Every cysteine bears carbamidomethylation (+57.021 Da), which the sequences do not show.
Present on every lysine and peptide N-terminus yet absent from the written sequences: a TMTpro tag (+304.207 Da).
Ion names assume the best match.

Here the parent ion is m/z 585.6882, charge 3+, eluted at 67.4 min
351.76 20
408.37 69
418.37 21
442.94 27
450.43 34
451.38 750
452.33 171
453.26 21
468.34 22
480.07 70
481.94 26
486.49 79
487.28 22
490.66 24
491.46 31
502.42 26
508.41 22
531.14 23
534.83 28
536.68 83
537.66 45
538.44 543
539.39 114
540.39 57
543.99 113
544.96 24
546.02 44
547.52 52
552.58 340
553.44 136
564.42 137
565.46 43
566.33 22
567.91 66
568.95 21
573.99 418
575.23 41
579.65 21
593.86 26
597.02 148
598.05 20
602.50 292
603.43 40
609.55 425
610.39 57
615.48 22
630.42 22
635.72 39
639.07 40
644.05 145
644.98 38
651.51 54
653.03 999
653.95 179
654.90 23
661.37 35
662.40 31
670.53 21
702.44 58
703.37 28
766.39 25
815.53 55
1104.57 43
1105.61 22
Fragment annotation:
* 451.38 = y1
* 538.44 = y2
* 651.51 = y3
* 766.39 = y4
* 702.44 = b4
* 815.53 = b5
* 1104.57 = b8
* 552.58 = b8²⁺
* 609.55 = b9²⁺
* 653.03 = b10²⁺
* 543.99 = b8-H2O²⁺
* 644.05 = b10-H2O²⁺
* 452.33 = y1 isotope
* 539.39 = y2 isotope
* 703.37 = b4 isotope
* 1105.61 = b8 isotope
Ranking: {"GLVQLSSDLSK": "99%"}
PTMs: only the fixed ones
Calculated monoisotopic mass: 1754.0435 Da
Explained intensity: 58%
Bond coverage: 6 of 10
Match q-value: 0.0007
Protein's organism: Homo sapiens
Specificity: one end was not made by the enzyme
Stretches of unproven order: G1-Q4

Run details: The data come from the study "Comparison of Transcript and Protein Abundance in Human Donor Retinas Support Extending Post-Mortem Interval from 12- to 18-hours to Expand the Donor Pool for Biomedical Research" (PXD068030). Taxon: Homo sapiens. The study tested whether extending the post-mortem interval from 12 to 18 hours changes transcript and protein abundance in human donor retinas. Paired eyes from 7 donors were used: the right eye retina was preserved at 12 hours and the left eye at 18 hours. Proteins were measured by TMTpro 16-plex quantitative proteomics, with all samples in one multiplex split into high-pH fractions. Recorded for this sample: material: retina (macular punch inferior to fovea); mixed in multiplex: post-mortem interval 12 h and 18 h, 7 donors; fraction: high pH fraction 31% acetonitrile. The proteins had been digested by trypsin. Acquisition: CID on Orbitrap Eclipse. Fragment masses are of low resolution, good to about 0.5 m/z.